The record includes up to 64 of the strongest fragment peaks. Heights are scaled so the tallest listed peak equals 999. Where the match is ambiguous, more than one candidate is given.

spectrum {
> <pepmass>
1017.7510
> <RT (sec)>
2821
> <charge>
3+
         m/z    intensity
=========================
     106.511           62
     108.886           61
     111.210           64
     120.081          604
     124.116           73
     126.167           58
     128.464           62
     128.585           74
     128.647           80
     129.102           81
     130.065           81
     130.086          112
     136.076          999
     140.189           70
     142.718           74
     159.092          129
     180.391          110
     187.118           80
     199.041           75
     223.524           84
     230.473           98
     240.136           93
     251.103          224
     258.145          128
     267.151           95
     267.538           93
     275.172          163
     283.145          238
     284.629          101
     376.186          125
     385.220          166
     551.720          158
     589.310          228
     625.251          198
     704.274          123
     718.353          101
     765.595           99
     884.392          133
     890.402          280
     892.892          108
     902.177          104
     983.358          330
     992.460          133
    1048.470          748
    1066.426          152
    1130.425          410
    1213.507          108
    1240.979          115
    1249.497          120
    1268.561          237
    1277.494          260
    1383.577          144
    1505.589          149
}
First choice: YFEDHSGM[+15.9949]FFLDYDGYGTGDEWQQK - probable
Modified residues: oxidation on M8
Calculated mass: 3050.2341 Da
Precursor error: -1.0 ppm
Matched intensity: 64%
Bond coverage: 10 of 24
Measured neutral mass: 3050.231 Da
Stretches of unproven order: Y1-M8, L11-Y13, G15-Y16, G17-T18, G19-D20, W22-Q23, Q24-K25
Annotated peaks: y2 = 275.172, y4 = 589.310, y5 = 718.353, y7 = 890.402, y9 = 1048.470, y11 = 1268.561, y12 = 1383.577, b8 = 983.358, b9 = 1130.425, b10 = 1277.494, y1-H2O = 129.102, y1-NH3 = 130.086, y2-NH3 = 258.145, y3-H2O = 385.220, b9-CH4SO = 1066.426, a2 = 283.145, a10 = 1249.497, internal-FLD = 376.186, immonium F = 120.081, immonium Y = 136.076, immonium W = 159.092

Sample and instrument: Species: Prevotella intermedia ATCC 25611 = DSM 20706. The sample: strain: ATCC 25611. The proteins had been digested by trypsin. The peptides were measured on Orbitrap Fusion Lumos.